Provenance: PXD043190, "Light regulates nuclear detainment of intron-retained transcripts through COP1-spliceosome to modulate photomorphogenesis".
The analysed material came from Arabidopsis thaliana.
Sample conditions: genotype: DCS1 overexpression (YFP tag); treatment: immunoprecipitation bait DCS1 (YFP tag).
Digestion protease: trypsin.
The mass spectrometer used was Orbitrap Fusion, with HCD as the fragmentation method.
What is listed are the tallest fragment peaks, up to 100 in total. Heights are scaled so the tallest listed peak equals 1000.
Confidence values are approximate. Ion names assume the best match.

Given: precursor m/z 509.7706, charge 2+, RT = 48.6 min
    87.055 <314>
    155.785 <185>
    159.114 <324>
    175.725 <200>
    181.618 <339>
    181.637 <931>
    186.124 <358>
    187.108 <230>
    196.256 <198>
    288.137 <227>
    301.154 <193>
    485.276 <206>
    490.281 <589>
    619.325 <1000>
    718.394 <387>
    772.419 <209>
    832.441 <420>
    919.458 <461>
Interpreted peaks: y4 = 490.28 | y5 +E = 619.33 | y6 +V = 718.39 | y7 +N = 832.44 | y8 +S = 919.46 | b2 +VS = 187.11 | b3 +N = 301.15 | a2 = 159.11 | N immonium = 87.06
Suggested sequence: VSNVEAMIR
Probability correct: 0.99
Chemical formula: C42H75N13O14S
Calculated mass: 1017.5277 Da
Mass error: -1.0 ppm
Share of listed intensity explained: 58%
Bond coverage: 5 of 8
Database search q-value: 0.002
Observed mass: 1017.527 Da
Specificity: one end was not made by the enzyme
Order not shown by the fragments: A6-R9